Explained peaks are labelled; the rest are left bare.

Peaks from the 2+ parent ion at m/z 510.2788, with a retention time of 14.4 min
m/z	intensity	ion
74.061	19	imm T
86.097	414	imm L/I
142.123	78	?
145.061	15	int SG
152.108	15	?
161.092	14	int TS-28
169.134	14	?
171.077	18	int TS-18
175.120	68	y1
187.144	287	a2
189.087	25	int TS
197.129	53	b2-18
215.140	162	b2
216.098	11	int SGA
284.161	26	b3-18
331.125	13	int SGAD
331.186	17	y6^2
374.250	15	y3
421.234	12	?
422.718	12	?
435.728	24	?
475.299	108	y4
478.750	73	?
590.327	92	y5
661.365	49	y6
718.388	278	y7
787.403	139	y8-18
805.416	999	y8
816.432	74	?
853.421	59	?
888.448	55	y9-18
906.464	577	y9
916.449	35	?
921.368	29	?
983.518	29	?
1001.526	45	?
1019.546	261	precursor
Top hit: ITSGADTAKR
Confidence: 0.99
PTMs: none | Chemical formula: C41H74N14O16 | Calculated mass: 1018.5407 Da | Error: +2.3 ppm | Intensity explained: 88% | From protein: Serine/threonine-protein phosphatase 6 regulatory ankyrin repeat subunit A (ANKRD28, O15084) | Protein positions: 359-368 | Taxon: Homo sapiens | Precursor neutral mass: 1018.543 Da | Order not shown by the fragments: A8-K9

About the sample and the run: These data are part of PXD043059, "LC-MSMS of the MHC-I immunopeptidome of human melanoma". The origin of the sample is Homo sapiens. Conditions of this sample: extract: MHC class I immunoprecipitated peptides. Was there a digestion step? No, the peptides were measured without protease treatment. Mass spectrometer used: orbitrap.